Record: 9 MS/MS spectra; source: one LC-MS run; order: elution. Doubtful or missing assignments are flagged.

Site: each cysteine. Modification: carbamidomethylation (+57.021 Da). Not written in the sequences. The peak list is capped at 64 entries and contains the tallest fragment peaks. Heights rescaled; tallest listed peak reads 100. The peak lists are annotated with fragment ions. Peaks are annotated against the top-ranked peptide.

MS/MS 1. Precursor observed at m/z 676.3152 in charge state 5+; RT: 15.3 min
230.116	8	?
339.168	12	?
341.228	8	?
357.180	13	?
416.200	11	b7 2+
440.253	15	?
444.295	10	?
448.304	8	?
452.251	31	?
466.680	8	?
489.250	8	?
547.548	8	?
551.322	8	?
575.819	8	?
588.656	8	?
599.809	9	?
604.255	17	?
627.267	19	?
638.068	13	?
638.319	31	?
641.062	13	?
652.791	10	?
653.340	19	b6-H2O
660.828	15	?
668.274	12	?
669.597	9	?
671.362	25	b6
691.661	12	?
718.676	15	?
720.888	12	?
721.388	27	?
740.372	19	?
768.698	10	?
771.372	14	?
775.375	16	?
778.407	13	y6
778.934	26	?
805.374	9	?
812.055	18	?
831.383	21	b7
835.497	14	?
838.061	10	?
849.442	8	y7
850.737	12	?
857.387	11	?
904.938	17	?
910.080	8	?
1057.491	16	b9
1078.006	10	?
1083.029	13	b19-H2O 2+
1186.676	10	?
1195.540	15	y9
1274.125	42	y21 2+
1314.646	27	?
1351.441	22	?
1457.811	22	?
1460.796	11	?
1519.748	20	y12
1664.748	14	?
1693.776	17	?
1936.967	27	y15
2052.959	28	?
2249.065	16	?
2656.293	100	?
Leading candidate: NLREGTCPEAPTDECKPVKWCALSHHER (prob. 60%)
Precursor neutral mass: 3376.540 Da

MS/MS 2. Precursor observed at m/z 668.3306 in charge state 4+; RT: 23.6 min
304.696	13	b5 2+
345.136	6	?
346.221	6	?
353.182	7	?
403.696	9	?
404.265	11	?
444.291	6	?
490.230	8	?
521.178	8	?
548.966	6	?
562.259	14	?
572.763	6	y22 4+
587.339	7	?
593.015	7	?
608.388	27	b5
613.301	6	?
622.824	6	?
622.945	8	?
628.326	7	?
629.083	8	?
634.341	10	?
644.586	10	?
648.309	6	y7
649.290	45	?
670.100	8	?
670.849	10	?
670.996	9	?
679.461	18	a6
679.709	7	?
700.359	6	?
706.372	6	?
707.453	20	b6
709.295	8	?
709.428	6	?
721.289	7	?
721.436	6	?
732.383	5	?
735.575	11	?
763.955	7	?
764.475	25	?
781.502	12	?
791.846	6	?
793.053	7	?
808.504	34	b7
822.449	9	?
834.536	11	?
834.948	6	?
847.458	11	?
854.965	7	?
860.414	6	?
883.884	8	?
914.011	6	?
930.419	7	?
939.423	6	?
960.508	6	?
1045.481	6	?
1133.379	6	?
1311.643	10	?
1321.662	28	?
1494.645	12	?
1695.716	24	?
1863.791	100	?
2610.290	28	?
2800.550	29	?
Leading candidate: LRIPQVTPADSGEYVCHVSNGAGSR (prob. 60%)
Precursor neutral mass: 2669.293 Da

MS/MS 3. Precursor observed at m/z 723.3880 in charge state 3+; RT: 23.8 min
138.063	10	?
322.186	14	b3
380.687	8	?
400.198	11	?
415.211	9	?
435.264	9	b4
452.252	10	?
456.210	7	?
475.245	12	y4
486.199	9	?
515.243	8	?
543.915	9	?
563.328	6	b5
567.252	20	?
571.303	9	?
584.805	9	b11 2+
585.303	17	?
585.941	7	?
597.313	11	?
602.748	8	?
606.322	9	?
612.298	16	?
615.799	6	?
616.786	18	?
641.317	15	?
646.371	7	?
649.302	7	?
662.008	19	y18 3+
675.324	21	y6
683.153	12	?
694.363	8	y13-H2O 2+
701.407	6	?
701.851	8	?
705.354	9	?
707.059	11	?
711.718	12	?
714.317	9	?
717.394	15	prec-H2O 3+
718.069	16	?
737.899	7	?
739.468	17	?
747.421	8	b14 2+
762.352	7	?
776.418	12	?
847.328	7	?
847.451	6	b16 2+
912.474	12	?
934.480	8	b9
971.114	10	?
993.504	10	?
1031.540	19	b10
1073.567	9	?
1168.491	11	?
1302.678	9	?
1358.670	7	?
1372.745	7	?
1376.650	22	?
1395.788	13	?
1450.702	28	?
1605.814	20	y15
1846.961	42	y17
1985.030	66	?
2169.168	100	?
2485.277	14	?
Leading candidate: AIHIQAENGPHLLVEAEQAK (prob. 90%)
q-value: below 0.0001; Source protein: Hyaluronan and proteoglycan link protein 1 (HAPLN1, P10915); Position in protein: 29-48; Precursor neutral mass: 2167.142 Da; Order not fixed by the main ion series: A1-I2, A6-G9, L12-V14, E15-A16, E17-K20

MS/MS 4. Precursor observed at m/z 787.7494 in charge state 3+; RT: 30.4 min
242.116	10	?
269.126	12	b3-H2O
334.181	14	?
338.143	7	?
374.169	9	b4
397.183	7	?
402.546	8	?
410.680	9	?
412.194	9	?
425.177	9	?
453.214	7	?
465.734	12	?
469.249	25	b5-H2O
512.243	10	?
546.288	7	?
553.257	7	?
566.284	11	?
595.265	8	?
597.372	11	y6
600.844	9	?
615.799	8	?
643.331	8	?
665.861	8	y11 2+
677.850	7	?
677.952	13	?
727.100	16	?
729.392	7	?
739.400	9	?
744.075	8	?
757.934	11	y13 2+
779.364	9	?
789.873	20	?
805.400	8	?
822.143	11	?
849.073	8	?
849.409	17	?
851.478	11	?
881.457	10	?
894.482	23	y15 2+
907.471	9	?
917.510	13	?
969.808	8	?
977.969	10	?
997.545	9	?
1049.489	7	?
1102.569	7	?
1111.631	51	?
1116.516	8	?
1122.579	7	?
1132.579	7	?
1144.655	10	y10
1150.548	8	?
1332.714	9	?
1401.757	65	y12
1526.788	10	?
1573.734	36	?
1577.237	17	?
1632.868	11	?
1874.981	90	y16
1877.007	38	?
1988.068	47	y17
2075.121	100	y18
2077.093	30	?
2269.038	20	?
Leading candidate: ASQSISSWLAWYQQKPGKAPK (prob. 90%)
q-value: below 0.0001; Source protein: Immunoglobulin kappa variable 1-5 (IGKV1-5, P01602); Position in protein: 47-67; Precursor neutral mass: 2360.226 Da; Order not fixed by the main ion series: A1-Q3, S7-W8, Y12-K15, P16-K21

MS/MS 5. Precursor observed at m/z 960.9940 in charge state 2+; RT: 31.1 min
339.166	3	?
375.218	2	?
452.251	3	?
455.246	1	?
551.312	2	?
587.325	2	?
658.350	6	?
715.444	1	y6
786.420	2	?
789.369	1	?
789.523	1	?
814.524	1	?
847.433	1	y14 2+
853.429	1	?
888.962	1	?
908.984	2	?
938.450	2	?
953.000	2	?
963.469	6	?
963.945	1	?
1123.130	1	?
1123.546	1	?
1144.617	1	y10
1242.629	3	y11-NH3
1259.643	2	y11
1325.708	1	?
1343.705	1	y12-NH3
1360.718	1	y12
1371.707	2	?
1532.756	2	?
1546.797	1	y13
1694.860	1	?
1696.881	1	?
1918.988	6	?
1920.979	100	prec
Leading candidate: NIFWTDSNLDRIEVAK (prob. 90%)
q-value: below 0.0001; Source protein: Nidogen-1 (NID1, P14543); Position in protein: 1034-1049; Precursor neutral mass: 1919.973 Da; Order not fixed by the main ion series: N1-I2, S7-D10, R11-K16

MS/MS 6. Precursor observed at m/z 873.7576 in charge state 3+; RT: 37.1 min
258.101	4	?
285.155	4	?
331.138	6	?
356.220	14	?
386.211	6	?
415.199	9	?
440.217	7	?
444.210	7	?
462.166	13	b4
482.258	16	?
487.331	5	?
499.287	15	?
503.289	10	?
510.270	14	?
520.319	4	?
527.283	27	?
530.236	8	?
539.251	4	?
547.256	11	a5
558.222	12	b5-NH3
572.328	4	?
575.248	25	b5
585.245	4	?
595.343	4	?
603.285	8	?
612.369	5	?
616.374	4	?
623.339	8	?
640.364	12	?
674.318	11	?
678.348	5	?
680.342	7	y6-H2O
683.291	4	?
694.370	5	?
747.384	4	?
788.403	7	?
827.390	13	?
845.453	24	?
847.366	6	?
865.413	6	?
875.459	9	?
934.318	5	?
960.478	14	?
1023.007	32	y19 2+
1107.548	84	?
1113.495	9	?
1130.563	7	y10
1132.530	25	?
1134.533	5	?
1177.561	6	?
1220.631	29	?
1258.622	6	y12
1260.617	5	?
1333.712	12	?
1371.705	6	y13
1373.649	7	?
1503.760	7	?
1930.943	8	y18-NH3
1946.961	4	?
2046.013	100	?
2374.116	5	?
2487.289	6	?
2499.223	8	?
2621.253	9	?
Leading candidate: MSENIPNEVYALGAFDGLHTVEGR (prob. 60%)
Precursor neutral mass: 2618.251 Da
Probably co-isolated: IEGNLIFDPNNYLPK [z=2] - b5 527.283, b6 640.364, y7 845.453, y8 960.478, y9 1107.548, y10 1220.631, y11 1333.712, b13 1503.760

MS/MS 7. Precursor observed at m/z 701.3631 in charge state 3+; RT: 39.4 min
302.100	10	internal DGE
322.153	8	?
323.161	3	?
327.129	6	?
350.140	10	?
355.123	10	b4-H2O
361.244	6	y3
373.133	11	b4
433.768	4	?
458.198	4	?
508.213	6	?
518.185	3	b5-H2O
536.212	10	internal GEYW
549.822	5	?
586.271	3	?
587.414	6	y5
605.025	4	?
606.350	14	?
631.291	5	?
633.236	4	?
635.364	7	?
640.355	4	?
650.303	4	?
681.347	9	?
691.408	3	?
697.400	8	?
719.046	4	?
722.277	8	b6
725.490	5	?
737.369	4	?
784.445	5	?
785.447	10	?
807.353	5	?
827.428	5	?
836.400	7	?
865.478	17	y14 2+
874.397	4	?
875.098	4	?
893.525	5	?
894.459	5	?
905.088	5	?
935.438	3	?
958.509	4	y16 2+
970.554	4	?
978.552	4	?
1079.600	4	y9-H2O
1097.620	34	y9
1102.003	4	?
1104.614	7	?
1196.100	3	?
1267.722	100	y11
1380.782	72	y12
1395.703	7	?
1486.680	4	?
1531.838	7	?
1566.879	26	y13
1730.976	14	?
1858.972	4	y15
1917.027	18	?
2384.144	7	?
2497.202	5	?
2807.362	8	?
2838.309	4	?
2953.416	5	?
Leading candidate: ADGEYWLGLQNMHLLTLK (prob. 99%)
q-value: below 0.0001; Source protein: Microfibril-associated glycoprotein 4 (MFAP4, P55083); Position in protein: 106-123; Precursor neutral mass: 2101.067 Da; Order not fixed by the main ion series: A1-D2, G8-L9, Q10-H13, T16-K18

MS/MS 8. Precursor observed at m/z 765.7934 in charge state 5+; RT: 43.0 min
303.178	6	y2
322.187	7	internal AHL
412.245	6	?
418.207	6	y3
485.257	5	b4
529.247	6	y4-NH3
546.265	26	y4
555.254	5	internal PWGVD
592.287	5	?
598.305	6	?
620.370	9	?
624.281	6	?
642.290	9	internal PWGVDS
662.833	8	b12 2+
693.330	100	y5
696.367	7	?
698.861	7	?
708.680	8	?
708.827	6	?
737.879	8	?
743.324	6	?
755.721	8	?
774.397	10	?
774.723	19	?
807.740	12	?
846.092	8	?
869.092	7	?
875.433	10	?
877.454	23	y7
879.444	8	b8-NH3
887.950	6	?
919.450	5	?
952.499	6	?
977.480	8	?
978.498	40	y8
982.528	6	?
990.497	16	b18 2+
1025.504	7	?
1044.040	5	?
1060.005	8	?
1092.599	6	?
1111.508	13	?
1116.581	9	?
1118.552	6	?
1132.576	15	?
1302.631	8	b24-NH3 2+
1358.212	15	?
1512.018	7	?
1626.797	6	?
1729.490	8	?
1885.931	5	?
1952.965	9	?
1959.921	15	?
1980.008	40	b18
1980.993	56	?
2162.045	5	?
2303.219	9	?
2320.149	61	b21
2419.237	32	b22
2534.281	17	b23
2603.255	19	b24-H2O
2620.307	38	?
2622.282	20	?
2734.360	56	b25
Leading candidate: YAHLSARPADEIAVDRDVPWGVDSLITLAFQDQR (prob. 90%)
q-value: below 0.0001; Source protein: Fascin (FSCN1, Q16658); Position in protein: 152-185; Precursor neutral mass: 3823.931 Da; Order not fixed by the main ion series: Y1-L4, S5-I12, A13-V18, P19-G21, S24-L25, L28-A29, Q33-R34

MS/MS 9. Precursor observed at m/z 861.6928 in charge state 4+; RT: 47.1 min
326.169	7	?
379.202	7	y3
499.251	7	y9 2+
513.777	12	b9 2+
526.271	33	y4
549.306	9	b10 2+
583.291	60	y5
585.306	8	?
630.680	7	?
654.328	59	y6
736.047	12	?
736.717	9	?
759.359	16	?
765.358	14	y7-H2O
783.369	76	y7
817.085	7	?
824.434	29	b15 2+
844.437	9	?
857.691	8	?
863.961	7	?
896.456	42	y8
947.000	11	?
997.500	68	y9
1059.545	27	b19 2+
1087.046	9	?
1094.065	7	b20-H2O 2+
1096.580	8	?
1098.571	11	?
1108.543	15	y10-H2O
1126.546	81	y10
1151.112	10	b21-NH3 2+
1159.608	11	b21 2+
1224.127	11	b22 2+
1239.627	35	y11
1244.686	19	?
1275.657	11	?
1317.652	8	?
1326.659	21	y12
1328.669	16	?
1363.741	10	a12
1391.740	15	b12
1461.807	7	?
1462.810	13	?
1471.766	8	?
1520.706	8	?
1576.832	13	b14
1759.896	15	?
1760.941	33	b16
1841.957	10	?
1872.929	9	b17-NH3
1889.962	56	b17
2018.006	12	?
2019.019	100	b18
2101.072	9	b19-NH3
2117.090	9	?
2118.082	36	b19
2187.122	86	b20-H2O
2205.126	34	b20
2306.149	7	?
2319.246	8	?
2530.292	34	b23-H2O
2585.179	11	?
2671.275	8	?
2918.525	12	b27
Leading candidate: AKLDNNKELAFFANALEEVSIETIEAGFMTK (prob. 99%)
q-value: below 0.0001; Source protein: Isocitrate dehydrogenase [NADP] cytoplasmic (IDH1, O75874); Position in protein: 344-374; Precursor neutral mass: 3442.742 Da; Order not fixed by the main ion series: A1-L9, A13-N14, M29-K31

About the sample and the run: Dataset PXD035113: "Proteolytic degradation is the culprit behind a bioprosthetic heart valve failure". The sample derives from Homo sapiens. Proteins were subjected to digestion with trypsin. Spectra from maXis.